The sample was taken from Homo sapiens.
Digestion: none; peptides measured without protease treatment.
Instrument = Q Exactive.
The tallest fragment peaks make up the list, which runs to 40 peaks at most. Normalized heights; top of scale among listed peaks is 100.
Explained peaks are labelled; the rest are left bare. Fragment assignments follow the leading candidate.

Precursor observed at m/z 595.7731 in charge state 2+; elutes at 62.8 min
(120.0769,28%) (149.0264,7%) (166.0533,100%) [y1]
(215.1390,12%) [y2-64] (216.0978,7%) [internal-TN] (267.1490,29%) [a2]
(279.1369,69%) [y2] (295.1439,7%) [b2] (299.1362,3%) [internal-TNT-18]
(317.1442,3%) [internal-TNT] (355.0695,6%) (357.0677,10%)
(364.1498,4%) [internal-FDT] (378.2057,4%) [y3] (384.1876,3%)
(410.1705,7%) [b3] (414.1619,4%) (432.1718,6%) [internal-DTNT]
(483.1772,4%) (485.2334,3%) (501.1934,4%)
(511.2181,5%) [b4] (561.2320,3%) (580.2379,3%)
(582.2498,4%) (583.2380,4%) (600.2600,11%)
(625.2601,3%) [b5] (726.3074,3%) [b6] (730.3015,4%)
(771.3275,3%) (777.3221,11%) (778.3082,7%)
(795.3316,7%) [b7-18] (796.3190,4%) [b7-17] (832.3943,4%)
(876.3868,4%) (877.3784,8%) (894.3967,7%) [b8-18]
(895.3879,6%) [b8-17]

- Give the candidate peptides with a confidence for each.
    FFDTNTSVLM(+15.99) | confident, 99%

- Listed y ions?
  y1, y2 and y3.